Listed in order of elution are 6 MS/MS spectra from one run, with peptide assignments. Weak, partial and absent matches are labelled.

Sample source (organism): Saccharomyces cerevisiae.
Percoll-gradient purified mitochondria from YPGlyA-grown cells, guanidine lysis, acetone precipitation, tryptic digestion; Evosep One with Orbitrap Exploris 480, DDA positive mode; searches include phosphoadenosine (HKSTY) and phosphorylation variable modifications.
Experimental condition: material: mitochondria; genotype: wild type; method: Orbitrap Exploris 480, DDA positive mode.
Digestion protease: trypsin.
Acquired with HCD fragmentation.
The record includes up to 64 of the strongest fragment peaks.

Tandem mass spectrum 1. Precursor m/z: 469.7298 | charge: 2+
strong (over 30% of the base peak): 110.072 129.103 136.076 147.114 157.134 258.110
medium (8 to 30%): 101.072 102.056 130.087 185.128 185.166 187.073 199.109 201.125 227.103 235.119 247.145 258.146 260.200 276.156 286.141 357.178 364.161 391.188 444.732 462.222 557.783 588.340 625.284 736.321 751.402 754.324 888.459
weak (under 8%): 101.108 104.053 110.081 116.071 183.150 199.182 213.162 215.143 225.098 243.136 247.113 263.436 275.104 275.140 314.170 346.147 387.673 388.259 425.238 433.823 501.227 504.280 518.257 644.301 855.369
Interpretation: AIEYADEK
Confidence: very strong, 99%
Alternative assignments: none in contention
Protein: Delta-1-pyrroline-5-carboxylate dehydrogenase, mitochondrial (PUT2, P07275)
Ions assigned:
101.108	K immonium
102.056	E immonium
129.103	y1-H2O
130.087	y1-NH3
136.076	Y immonium
147.114	y1
157.134	a2
185.128	b2
258.146	y2-H2O
276.156	y2
314.170	b3
391.188	y3
462.222	y4
625.284	y5
736.321	y6-H2O
754.324	y6

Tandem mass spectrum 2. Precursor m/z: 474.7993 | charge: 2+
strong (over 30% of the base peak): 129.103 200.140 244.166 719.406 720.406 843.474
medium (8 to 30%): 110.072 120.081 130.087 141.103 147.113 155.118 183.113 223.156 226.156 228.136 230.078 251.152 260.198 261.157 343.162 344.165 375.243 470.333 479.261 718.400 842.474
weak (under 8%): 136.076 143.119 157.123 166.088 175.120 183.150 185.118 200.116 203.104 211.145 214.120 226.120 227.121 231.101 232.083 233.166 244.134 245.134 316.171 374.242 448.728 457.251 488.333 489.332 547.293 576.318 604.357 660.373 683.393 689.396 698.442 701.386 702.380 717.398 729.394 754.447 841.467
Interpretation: HILDPILK
Confidence: very strong, 99%
Alternative assignments: none in contention
Protein: Cruciform cutting endonuclease 1, mitochondrial (CCE1, Q03702)
Ions assigned:
110.072	H immonium
129.103	y1-H2O
130.087	y1-NH3
147.113	y1
223.156	a2
251.152	b2
260.198	y2
470.333	y4
479.261	b4
576.318	b5
689.396	b6
698.442	y6

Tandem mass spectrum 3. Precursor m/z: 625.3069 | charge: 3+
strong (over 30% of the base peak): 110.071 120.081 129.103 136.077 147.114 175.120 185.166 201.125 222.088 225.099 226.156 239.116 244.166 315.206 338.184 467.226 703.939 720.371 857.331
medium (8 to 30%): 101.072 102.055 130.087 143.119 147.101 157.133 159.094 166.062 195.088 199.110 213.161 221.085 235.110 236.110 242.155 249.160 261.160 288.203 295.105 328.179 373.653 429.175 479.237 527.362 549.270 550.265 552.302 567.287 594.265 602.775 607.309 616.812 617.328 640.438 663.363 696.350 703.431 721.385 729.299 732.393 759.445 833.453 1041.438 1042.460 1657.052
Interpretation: DMHPM(+15.99)TQLAIGLASMNK
Confidence: moderate, 65%
Alternative assignments: DM(+15.99)HPMTQLAIGLASMNK (very weak, 20%)
The doubt is over which residue is modified.
Protein: Citrate synthase 3, mitochondrial (CIT3, P43635)
Ions assigned (top candidate):
101.072	Q immonium
110.071	H immonium
129.103	y1-H2O
130.087	y1-NH3
147.114	y1
261.160	y2
429.175	b7²⁺
479.237	y4
550.265	y5
720.371	y7
833.453	y8
857.331	b7
1041.438	b9

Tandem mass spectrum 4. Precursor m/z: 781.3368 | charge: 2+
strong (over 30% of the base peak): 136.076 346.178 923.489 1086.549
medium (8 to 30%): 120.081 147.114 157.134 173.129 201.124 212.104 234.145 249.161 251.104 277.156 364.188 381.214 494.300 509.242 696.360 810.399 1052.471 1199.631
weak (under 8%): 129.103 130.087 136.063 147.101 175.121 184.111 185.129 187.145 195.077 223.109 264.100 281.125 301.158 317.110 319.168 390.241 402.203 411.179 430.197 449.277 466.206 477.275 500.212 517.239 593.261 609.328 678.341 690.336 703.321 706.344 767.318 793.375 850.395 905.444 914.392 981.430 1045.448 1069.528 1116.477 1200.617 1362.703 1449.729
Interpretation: NPSFAMFWDSM(+15.99)GR
Confidence: strong, 90%
Alternative assignments: none in contention
Protein: RNA-binding protein RMD9, mitochondrial (RMD9, P53140)
Ions assigned:
120.081	F immonium
175.121	y1
184.111	a2
195.077	b2-NH3
212.104	b2
281.125	b3-H2O
466.206	y4
500.212	b5-NH3
517.239	b5
703.321	y6-CH4SO
767.318	y6
914.392	y7
981.430	b8
1045.448	y8
1052.471	y9-CH4SO
1116.477	y9
Another precursor seems to contribute: LSYIYLNSDIFSK, 2+, precursor 781.91. Ions: y1 147.114, b2 201.124, y2 234.145, b3 364.188, y3 381.214, b4 477.275, y4 494.300, y5 609.328, y6 696.360, y7 810.399, y8 923.489, b9 1069.528, y9 1086.549, y10 1199.631, y11 1362.703, y12 1449.729

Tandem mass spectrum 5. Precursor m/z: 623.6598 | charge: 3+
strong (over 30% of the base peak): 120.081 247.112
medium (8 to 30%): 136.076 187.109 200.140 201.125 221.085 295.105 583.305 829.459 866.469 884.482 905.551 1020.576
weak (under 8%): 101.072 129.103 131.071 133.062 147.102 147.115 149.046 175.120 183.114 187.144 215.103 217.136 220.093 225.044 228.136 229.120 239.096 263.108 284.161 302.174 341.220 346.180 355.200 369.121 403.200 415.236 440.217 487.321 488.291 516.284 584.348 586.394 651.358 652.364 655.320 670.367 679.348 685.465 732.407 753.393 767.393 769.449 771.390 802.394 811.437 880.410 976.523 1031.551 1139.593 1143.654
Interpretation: DVPFSAIYFPTYAHLK
Confidence: strong, 90%
Alternative assignments: none in contention
Protein: Mitochondrial aspartate-glutamate transporter AGC1 (AGC1, Q12482)
Ions assigned:
120.081	F immonium
129.103	y1-H2O
136.076	Y immonium
147.115	y1
187.109	a2
215.103	b2
284.161	a3
346.180	internal FPT
403.200	internal PFSA
415.236	y7²⁺
516.284	internal PFSAI
679.348	internal PFSAIY
732.407	y6
829.459	y7
976.523	y8
1139.593	y9

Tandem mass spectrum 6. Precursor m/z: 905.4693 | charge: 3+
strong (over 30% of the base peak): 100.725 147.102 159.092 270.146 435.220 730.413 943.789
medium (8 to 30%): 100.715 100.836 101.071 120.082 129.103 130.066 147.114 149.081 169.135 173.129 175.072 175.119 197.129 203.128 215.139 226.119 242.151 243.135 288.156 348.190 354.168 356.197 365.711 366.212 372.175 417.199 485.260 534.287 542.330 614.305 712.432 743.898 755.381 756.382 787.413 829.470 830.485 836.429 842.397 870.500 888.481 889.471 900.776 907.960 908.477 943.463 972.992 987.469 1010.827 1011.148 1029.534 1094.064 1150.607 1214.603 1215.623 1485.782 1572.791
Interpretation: SSLEIELEELSPEKDWVPVVSNSK
Confidence: strong, 90%
Alternative assignments: none in contention
Protein: Large ribosomal subunit protein uL15m (MRPL10, P36520)
Ions assigned:
129.103	y1-H2O
147.114	y1
159.092	W immonium
175.072	b2
270.146	b3-H2O
288.156	b3
348.190	y3
354.168	internal EIE-H2O
365.711	y7²⁺
372.175	internal EIE
417.199	b4
435.220	y4
485.260	internal LEIE
534.287	y5
730.413	y7
755.381	internal PEKDWV
829.470	y8
943.463	b16²⁺